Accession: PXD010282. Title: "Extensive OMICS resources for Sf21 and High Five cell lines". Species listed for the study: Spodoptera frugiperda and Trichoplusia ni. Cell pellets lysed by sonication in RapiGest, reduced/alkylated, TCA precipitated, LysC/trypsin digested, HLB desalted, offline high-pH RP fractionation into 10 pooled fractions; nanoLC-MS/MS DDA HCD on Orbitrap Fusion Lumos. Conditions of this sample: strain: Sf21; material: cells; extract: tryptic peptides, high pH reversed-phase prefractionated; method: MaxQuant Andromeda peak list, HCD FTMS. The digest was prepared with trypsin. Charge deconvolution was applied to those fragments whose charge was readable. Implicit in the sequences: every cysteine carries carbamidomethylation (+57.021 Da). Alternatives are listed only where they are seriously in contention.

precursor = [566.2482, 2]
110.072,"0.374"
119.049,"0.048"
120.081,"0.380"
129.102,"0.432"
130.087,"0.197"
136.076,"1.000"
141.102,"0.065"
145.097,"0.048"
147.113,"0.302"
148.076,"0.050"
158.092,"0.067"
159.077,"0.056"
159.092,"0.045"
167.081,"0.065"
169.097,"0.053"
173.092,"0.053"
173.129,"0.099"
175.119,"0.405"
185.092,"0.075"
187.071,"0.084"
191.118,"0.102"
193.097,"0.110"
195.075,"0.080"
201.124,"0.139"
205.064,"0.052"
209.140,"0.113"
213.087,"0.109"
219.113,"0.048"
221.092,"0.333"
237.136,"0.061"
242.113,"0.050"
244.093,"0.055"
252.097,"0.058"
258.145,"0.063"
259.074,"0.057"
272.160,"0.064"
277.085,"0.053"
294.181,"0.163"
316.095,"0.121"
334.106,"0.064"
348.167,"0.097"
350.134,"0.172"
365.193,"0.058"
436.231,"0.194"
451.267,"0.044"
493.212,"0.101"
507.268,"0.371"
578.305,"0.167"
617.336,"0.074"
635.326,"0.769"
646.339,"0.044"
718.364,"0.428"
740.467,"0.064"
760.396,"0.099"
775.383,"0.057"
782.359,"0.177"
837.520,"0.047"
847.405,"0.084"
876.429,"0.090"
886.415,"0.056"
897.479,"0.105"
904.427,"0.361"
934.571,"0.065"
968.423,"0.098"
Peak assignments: 175.119 y1 | 365.193 y2 | 436.231 y3 | 507.268 y4 | 578.305 y5 | 635.326 y6 | 782.359 y7 | 968.423 y9 | 221.092 b2 | 350.134 b3 | 158.092 y1-NH3 | 348.167 y2-NH3 | 718.364 y7-CH4SO | 847.405 y8-CH4SO | 904.427 y9-CH4SO | 193.097 a2 | 159.077 int. GE-CO | 187.071 int. GE | 205.064 int. M(+15.99)G | 259.074 int. EM(+15.99)-H2O | 277.085 int. EM(+15.99) | 316.095 int. GEM(+15.99)-H2O | 334.106 int. GEM(+15.99) | 136.076 immonium Y | 159.092 immonium W
Top hit: YGEM(+15.99)GAAAW(+3.99)R
Confidence: 90%
Lower-ranked matches: -
Modifications: oxidation on M4 and oxidation to kynurenine on W9 | Calculated monoisotopic mass: 1130.4815 Da | Mass error: +0.3 ppm | Matched intensity: 56% | Backbone bonds with an ion: 9 of 9 | Precursor neutral mass: 1130.482 Da